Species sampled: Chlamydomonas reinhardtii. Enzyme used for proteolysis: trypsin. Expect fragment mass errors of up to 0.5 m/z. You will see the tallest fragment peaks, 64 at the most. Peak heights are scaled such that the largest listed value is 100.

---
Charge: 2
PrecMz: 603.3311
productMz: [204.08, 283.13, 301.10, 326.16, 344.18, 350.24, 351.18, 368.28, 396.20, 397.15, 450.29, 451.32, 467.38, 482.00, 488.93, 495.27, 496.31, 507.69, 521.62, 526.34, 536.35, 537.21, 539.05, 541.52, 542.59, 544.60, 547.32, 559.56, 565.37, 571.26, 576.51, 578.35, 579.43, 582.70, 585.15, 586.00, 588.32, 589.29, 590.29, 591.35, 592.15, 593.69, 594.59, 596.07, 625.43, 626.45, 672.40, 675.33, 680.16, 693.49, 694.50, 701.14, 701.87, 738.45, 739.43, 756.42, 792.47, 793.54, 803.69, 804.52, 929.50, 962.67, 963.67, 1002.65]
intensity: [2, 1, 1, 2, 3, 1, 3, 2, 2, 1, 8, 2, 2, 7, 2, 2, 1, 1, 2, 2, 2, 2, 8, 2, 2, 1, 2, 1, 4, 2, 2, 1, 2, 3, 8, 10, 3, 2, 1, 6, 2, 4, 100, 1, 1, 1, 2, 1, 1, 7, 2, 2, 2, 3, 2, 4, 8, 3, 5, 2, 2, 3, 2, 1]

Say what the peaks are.
351.18 -> y3 | 450.29 -> y4 | 565.37 -> y5 | 693.49 -> y6 | 792.47 -> y7 | 962.67 -> y9 | 482.00 -> y9++ | 539.05 -> y10++ | 756.42 -> b7 | 396.20 -> b4-H2O | 738.45 -> b7-H2O | 594.59 -> parent-H2O++ | 451.32 -> y4 M+1 | 694.50 -> y6 M+1 | 793.54 -> y7 M+1 | 963.67 -> y9 M+1

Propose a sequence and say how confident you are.
- ENGLVKDVFGK, 0.99

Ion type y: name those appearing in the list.
y3, y4, y5, y6, y7, y9 and y10.

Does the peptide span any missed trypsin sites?
Uncut after K6; total 1.

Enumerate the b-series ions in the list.
b7.

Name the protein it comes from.
amidophosphoribosyltransferase (CHLRE_05g234638v5, A0A2K3DSL4), residues 127 to 137.